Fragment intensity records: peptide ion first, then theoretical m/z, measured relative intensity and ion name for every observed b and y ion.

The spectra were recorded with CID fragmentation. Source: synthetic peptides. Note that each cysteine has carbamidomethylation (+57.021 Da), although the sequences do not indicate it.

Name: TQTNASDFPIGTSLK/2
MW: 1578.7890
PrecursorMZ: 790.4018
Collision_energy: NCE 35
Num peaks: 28
230.114 7 b(2)
260.197 2 y(2)
331.161 6 b(3)
347.229 11 y(3)
445.204 5 b(4)
448.277 5 y(4)
489.269 3 y(9)²⁺
505.298 36 y(5)
516.241 26 b(5)
568.303 6 y(11)²⁺
603.273 6 b(6)
618.382 6 y(6)
675.849 27 y(13)²⁺
715.435 95 y(7)
718.300 23 b(7)
739.878 4 y(14)²⁺
862.503 54 y(8)
865.369 22 b(8)
962.421 2 b(9)
977.530 41 y(9)
1064.562 100 y(10)
1075.505 16 b(10)
1132.527 2 b(11)
1135.599 31 y(11)
1233.575 8 b(12)
1249.642 31 y(12)
1350.690 70 y(13)
1433.691 4 b(14)

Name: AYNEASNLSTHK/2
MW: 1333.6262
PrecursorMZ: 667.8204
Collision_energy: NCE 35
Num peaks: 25
235.108 6 b(2)
284.172 10 y(2)
349.151 7 b(3)
350.193 1 y(6)²⁺
385.219 20 y(3)
429.227 2 y(8)²⁺
472.251 26 y(4)
478.193 15 b(4)
493.749 2 y(9)²⁺
549.230 13 b(5)
550.770 100 y(10)²⁺
585.336 21 y(5)
594.768 2 b(11)²⁺
632.302 24 y(11)²⁺
636.262 7 b(6)
699.378 22 y(6)
750.305 5 b(7)
786.410 86 y(7)
857.448 87 y(8)
863.389 14 b(8)
950.421 10 b(9)
986.490 33 y(9)
1051.469 4 b(10)
1100.533 35 y(10)
1188.528 17 b(11)

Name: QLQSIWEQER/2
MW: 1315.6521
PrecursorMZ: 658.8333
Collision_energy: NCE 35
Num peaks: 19
242.150 5 b(2)
304.162 4 y(2)
370.208 6 b(3)
374.175 1 y(5)²⁺
430.717 5 y(6)²⁺
432.220 11 y(3)
457.241 4 b(4)
474.233 3 y(7)²⁺
538.262 5 y(8)²⁺
561.263 24 y(4)
570.325 9 b(5)
594.804 3 y(9)²⁺
747.342 100 y(5)
756.404 3 b(6)
860.426 11 y(6)
885.446 3 b(7)
947.458 22 y(7)
1075.517 15 y(8)
1142.548 1 b(9)

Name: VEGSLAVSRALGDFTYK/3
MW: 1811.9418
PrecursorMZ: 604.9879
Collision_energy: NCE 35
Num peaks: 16
229.118 29 b(2)
286.140 2 b(3)
450.251 2 b(9)²⁺
486.256 12 b(5)
535.785 4 y(9)²⁺
557.293 2 b(6)
558.292 10 y(4)
579.301 4 y(10)²⁺
720.896 15 y(13)²⁺
730.341 21 y(6)
764.412 6 y(14)²⁺
792.923 100 y(15)²⁺
843.425 6 y(7)
857.444 42 y(16)²⁺
914.462 4 y(8)
970.532 4 b(10)

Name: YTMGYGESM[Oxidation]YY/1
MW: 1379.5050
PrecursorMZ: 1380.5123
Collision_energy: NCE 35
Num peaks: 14
492.180 6 y(3)
579.212 14 y(4)
616.244 5 b(5)
673.265 5 b(6)
708.255 9 y(5)
765.276 29 y(6)
802.308 28 b(7)
889.340 17 b(8)
928.339 31 y(7)
985.361 80 y(8)
1036.375 40 b(9)
1116.401 80 y(9)
1199.438 100 b(10)
1217.449 9 y(10)

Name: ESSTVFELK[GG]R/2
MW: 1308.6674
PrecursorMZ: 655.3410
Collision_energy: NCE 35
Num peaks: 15
405.162 1 b(4)
417.257 16 y(2)
453.264 2 y(6)²⁺
504.230 8 b(5)
530.341 22 y(3)
547.304 11 y(8)²⁺
590.820 4 y(9)²⁺
659.383 9 y(4)
780.341 1 b(7)
806.452 100 y(5)
893.425 1 b(8)
905.520 13 y(6)
1006.568 4 y(7)
1093.600 2 y(8)
1135.563 4 b(9)

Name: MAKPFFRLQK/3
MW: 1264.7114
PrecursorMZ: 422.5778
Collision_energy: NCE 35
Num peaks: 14
147.113 5 y(1)
203.085 7 b(2)
331.180 2 b(3)
388.255 1 y(3)
439.739 3 b(7)²⁺
468.277 63 y(7)²⁺
496.281 2 b(8)²⁺
532.324 78 y(8)²⁺
544.357 1 y(4)
560.310 24 b(9)²⁺
567.843 100 y(9)²⁺
691.425 3 y(5)
838.493 2 y(6)
935.546 11 y(7)

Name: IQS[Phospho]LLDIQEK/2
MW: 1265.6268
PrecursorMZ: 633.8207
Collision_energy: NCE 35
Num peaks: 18
242.150 45 b(2)
276.155 14 y(2)
316.666 3 y(5)²⁺
373.208 6 y(6)²⁺
404.214 36 y(3)
409.148 15 b(3)
429.750 4 y(7)²⁺
513.249 8 y(8)²⁺
517.298 59 y(4)
522.232 14 b(4)
577.279 100 y(9)²⁺
745.409 89 y(6)
750.343 24 b(6)
858.493 29 y(7)
863.427 9 b(7)
991.486 8 b(8)
1025.491 100 y(8)
1120.529 10 b(9)

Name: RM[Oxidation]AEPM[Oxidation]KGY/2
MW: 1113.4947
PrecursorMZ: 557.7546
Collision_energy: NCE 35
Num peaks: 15
239.103 11 y(2)
304.144 3 b(2)
306.147 6 y(5)²⁺
367.198 28 y(3)
374.659 11 b(6)²⁺
406.186 3 y(7)²⁺
438.707 47 b(7)²⁺
467.218 50 b(8)²⁺
479.704 56 y(8)²⁺
504.223 100 b(4)
514.233 25 y(4)
611.286 39 y(5)
748.312 67 b(6)
876.407 8 b(7)
933.428 3 b(8)

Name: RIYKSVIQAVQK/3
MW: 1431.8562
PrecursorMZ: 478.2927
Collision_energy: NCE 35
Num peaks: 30
147.113 9 y(1)
270.192 6 b(2)
275.171 8 y(2)
281.179 3 b(4)²⁺
287.171 1 y(5)²⁺
324.695 8 b(5)²⁺
343.713 21 y(6)²⁺
374.240 35 y(3)
393.248 6 y(7)²⁺
430.771 13 b(7)²⁺
433.256 29 b(3)
436.764 5 y(8)²⁺
445.277 41 y(4)
494.801 7 b(8)²⁺
500.811 3 y(9)²⁺
530.319 17 b(9)²⁺
561.351 100 b(4)
573.336 60 y(5)
579.853 23 b(10)²⁺
582.343 2 y(10)²⁺
638.885 4 y(11)²⁺
643.883 18 b(11)²⁺
648.383 7 b(5)
686.420 69 y(6)
747.451 11 b(6)
785.488 11 y(7)
860.535 5 b(7)
872.520 9 y(8)
988.594 1 b(8)
1158.699 1 b(10)